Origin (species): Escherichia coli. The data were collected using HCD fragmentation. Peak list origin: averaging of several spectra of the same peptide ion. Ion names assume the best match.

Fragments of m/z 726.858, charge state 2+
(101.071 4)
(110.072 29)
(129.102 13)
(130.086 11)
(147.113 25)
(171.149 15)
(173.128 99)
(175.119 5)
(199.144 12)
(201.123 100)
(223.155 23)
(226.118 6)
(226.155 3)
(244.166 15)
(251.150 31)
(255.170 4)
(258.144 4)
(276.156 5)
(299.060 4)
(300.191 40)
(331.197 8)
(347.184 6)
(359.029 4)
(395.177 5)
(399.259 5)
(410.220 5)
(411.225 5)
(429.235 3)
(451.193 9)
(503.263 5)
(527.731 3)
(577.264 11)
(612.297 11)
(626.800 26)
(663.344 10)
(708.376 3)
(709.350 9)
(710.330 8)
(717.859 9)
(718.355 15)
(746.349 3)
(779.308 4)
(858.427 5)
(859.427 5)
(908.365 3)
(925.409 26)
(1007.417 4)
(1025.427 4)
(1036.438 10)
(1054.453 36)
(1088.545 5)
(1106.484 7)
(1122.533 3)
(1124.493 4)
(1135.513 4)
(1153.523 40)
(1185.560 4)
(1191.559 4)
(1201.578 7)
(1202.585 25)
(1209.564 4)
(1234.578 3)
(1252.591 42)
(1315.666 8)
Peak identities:
101.07,imm(Q)
110.07,imm(H)
129.10,y1-18
130.09,y1-17
147.11,y1
223.16,a2
226.16,y2-18
244.17,y2
251.15,b2
331.20,y3
347.18,b3-18
411.23,b7^2
577.26,b5-17
717.86,parent-18^2
718.36,parent-17^2
746.35,y7
859.43,y8
1088.55,y10
1122.53,b10
1185.56,y11-17
1191.56,b11-18
1202.59,y11
1209.56,b11
1315.67,y12
Assignment: HLNTQLNN[Deamidated]GESPK - 0.85; or HLNTQLN[Deamidated]NGESPK - 0.15
The doubt is over which residue is modified.
Chemical formula: C60H97N19O23; Explained intensity: 31%; Bond coverage: 9 of 12; From protein: ADP-L-glycero-D-manno-heptose-6-epimerase (hldD, P67910)